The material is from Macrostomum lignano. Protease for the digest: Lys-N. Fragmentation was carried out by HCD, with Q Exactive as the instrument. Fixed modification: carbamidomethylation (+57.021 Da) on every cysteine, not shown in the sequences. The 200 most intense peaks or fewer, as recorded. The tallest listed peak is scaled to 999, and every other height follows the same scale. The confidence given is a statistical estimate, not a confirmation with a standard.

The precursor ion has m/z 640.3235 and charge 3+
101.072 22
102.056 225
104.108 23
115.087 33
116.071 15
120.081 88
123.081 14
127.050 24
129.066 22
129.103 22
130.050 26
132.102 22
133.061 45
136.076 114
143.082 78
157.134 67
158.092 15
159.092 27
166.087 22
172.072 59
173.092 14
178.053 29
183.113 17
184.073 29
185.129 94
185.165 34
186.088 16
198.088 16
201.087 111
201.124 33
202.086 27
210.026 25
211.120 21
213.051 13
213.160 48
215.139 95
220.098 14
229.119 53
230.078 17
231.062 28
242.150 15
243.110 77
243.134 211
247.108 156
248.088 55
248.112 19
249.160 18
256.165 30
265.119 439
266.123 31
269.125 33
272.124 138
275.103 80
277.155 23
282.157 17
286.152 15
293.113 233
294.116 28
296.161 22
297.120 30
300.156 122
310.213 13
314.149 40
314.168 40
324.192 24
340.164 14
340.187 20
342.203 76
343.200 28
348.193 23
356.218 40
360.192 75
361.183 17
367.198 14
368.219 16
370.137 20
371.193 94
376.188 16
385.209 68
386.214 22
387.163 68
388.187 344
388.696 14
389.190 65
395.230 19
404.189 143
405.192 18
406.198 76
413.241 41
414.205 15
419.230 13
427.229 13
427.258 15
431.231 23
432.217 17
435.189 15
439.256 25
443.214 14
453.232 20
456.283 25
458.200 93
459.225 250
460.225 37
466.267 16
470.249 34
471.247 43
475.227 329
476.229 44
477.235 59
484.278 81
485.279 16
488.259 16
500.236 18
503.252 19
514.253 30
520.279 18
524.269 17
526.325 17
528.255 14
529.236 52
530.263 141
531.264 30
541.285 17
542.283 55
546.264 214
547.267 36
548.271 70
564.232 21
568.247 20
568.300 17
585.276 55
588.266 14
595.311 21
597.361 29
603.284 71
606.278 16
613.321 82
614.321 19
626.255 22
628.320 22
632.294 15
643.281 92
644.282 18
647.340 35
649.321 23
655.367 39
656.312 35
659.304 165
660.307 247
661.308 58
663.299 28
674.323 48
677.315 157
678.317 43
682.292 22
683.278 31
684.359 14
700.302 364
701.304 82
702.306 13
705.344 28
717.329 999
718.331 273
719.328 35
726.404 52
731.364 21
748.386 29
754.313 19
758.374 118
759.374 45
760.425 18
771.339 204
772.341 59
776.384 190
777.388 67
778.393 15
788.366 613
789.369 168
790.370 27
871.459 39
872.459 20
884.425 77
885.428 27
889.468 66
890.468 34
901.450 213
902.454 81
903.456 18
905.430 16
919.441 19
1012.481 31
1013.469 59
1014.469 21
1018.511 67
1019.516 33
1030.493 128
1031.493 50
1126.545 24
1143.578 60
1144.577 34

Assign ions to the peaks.
133.061 y1 | 248.088 y2 | 404.189 y3 | 475.227 y4 | 546.264 y5 | 660.307 y6 | 717.329 y7 | 788.366 y8 | 901.450 y9 | 1030.493 y10 | 1143.578 y11 | 293.113 b2 | 406.198 b3 | 477.235 b4 | 548.271 b5 | 677.315 b6 | 776.384 b7 | 889.468 b8 | 1018.511 b9 | 230.078 y2-H2O | 231.062 y2-NH3 | 387.163 y3-NH3 | 458.200 y4-NH3 | 528.255 y5-H2O | 529.236 y5-NH3 | 643.281 y6-NH3 | 700.302 y7-NH3 | 771.339 y8-NH3 | 884.425 y9-NH3 | 1012.481 y10-H2O | 1013.469 y10-NH3 | 1126.545 y11-NH3 | 748.386 y15-H2O 2+ | 275.103 b2-H2O | 388.187 b3-H2O | 459.225 b4-H2O | 530.263 b5-H2O | 659.304 b6-H2O | 758.374 b7-H2O | 871.459 b8-H2O | 102.056 a1 | 265.119 a2 | 520.279 a5 | 649.321 a6 | 101.072 int(AG-CO) | 115.087 int(AA-CO) | 129.066 int(AG) | 143.082 int(AA) | 157.134 int(LA-CO) | 158.092 int(NA-CO) | 172.072 int(GN) | 173.092 int(AE-CO) | 185.129 int(LA) | 185.165 int(VL-CO) | 186.088 int(NA) | 201.087 int(AE) | 201.124 int(EV-CO) | 213.160 int(VL) | 215.139 int(LE-CO) | 229.119 int(EV) | 242.150 int(LAG) | 243.110 int(AGN) | 243.134 int(LE) | 249.160 int(YL-CO) | 256.165 int(LAA) | 272.124 int(AAE) | 277.155 int(YL) | 300.156 int(AEV) | 314.149 int(AGNA) | 324.192 int(EVL-H2O) | 342.203 int(EVL) | 348.193 int(YLA) | 356.218 int(LEL) | 371.193 int(AAEV) | 385.209 int(LAAE) | 413.241 int(AEVL) | 419.230 int(YLAA) | 427.258 int(LELA) | 471.247 int(EVLE) | 136.076 immonium Y | 266.123 a2 13C | 294.116 b2 13C | 386.214 int(LAAE) 13C | 389.190 b3-H2O 13C | 405.192 y3 13C | 460.225 b4-H2O 13C | 476.229 y4 13C | 531.264 b5-H2O 13C | 547.267 y5 13C | 644.282 y6-NH3 13C | 661.308 y6 13C | 678.317 b6 13C | 701.304 y7-NH3 13C | 702.306 y7-NH3 13C2 | 718.331 y7 13C | 719.328 y7 13C2 | 759.374 b7-H2O 13C | 772.341 y8-NH3 13C | 777.388 b7 13C | 778.393 b7 13C2 | 789.369 y8 13C | 790.370 y8 13C2 | 872.459 b8-H2O 13C | 885.428 y9-NH3 13C | 890.468 b8 13C | 902.454 y9 13C | 903.456 y9 13C2 | 1014.469 y10-NH3 13C | 1019.516 b9 13C | 1031.493 y10 13C | 1144.577 y11 13C

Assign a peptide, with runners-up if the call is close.
EYLAAEVLELAGNAARDN
Match confidence: 0.99